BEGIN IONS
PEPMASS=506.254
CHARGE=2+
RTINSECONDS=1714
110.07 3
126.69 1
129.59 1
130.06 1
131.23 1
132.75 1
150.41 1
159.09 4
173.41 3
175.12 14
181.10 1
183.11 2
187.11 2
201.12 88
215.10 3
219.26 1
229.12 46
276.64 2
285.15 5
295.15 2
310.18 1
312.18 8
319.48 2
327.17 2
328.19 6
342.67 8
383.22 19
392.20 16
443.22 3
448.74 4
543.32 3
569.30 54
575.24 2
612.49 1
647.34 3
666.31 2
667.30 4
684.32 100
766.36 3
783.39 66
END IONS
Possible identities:
  DLVDWAHR - 99%
Modifications: none
Elemental formula: C45H66N14O13
Monoisotopic mass: 1010.4934 Da
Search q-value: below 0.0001
Source protein: Putative glycerophosphoryl diester phosphodiesterase 1 (glpQ1, A0A0D8FX08)
Protein positions: 206-213
Measured neutral mass: 1010.493 Da
Order not shown by the fragments: none
Peak identities:
  684.32 y5
  201.12 a2
  783.39 y6
  569.30 y4
  229.12 b2
  383.22 y3
  392.20 y6^2
  175.12 y1
  312.18 y2
  342.67 y5^2
  328.19 b3
  285.15 y4^2
  448.74 y7^2
  159.09 Imm-W
  667.30 y5-17
  443.22 b4
  215.10 internal-VD
  766.36 y6-17
  110.07 Imm-H
  666.31 y5-18
  187.11 internal-VD-28
  276.64 y4-17^2
  295.15 y2-17
  310.18 b3-18

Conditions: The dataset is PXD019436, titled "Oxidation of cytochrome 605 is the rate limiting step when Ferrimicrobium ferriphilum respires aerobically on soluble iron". The sample originates from Ferrimicrobium acidiphilum DSM 19497. Sample details: strain: DSM 19497; material: cells. Proteins were subjected to digestion with trypsin. Fragmentation by HCD; spectra measured on Orbitrap Fusion.